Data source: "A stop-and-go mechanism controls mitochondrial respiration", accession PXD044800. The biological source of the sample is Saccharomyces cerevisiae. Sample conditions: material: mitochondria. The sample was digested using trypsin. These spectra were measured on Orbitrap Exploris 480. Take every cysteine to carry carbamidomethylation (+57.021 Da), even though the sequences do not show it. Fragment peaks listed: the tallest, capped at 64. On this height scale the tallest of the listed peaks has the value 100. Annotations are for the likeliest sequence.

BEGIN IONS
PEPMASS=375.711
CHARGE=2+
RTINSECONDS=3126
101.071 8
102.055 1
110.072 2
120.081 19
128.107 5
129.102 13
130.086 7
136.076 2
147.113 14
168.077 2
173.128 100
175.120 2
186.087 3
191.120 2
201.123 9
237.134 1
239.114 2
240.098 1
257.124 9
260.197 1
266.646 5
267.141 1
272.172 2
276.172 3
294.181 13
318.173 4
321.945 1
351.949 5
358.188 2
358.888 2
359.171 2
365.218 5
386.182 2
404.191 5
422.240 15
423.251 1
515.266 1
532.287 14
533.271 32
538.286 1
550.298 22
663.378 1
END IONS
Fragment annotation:
ion	m/z
y1	147.113
y2	294.181
y3	365.218
y4	422.240
y5	550.298
y6	663.378
b2	201.123
y1-H2O	129.102
y1-NH3	130.086
y2-H2O	276.172
y5-NH3	533.271
y5-NH3++	267.141
a2	173.128
QG internal	186.087
QGA internal	257.124
QGAF internal	404.191
imm Q	101.071
imm F	120.081
Putative peptide: SIQGAFK
Assignment confidence: high, 99%
Modifications: none; Chemical formula: C34H55N9O10; Calculated monoisotopic mass: 749.4072 Da; Protein's organism: Saccharomyces cerevisiae; Precursor neutral mass: 749.407 Da; Specificity: one end was not made by the enzyme; Residues the ladder does not order: none